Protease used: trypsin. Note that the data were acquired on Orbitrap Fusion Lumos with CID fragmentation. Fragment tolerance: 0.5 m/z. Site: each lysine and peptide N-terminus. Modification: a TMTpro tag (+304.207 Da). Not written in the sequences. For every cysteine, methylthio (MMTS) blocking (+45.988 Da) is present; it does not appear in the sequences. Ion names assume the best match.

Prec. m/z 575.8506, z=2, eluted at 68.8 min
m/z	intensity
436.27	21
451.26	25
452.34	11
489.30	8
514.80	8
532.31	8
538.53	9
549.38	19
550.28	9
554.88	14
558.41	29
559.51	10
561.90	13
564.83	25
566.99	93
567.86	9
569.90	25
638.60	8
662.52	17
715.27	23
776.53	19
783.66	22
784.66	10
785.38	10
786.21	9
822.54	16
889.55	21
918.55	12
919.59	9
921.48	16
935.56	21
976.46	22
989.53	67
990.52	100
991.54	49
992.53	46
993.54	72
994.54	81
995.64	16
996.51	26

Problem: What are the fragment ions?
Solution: {"b1": 436.27, "b2": 549.38, "b2 isotope": 550.28, "p-H2O 2+": 566.99, "b4": 776.53, "b5": 889.55}

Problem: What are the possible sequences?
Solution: MINIISR - 0.85; alternatively MIINISR - 0.05
The peaks leave doubt about the order of one residue pair.

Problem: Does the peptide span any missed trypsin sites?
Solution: None present.